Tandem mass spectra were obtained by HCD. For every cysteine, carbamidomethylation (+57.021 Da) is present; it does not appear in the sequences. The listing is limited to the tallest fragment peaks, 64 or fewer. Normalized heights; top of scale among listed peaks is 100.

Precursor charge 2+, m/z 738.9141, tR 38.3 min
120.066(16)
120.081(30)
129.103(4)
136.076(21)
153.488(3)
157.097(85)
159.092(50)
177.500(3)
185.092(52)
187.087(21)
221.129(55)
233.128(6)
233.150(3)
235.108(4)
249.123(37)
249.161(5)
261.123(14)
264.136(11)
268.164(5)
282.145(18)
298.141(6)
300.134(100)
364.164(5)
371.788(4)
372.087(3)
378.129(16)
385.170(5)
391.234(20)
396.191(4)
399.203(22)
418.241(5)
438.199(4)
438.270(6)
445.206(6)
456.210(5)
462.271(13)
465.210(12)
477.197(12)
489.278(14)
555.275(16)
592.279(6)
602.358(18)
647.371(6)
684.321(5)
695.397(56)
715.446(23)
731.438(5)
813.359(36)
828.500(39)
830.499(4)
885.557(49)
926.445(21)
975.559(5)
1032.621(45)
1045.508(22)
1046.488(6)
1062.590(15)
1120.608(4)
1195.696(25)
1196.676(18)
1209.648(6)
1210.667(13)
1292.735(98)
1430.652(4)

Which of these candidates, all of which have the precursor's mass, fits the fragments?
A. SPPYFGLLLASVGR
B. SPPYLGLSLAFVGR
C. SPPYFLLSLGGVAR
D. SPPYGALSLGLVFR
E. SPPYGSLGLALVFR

Result: A, SPPYFGLLLASVGR. Matches (b and y ions) = 12 for A, 7 for B, 9 for C, 7 for D and 7 for E.

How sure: 99%
Assignments:
120.08 immonium F
136.08 immonium Y
157.10 a2
185.09 b2
233.13 PY-CO internal
261.12 PY internal
264.14 b3-H2O
282.15 b3
418.24 y4
445.21 b4
465.21 PYFG internal
489.28 y5
592.28 b5
602.36 y6
695.40 y13^2
715.45 y7
885.56 y9
1032.62 y10
1292.74 y12